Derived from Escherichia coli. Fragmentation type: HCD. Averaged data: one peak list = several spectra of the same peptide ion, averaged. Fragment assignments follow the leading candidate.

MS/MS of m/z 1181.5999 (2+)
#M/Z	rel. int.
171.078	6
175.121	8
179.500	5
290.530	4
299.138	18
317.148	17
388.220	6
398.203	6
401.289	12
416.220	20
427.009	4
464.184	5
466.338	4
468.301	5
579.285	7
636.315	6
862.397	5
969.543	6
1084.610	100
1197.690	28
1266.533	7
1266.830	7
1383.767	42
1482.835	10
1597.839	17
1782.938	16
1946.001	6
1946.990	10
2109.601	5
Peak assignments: 175.121 y1 +R | 401.289 y3 +LI | 1946.990 y16 | 317.148 b3 +STQ | 416.220 b4 +V | 579.285 b5 +Y | 636.315 b6 +G | 171.078 b2-H2O | 299.138 b3-H2O | 398.203 b4-H2O | 388.220 a4 | 464.184 internal YGQD
Sequences that fit:
1. STQVYGQDVW(cm)LPAETLDLIR | 90%
Chemical formula: C106H164N26O35 | Matched intensity: 31% | Residues whose order the peaks leave open: S1-Q3, Q7-D17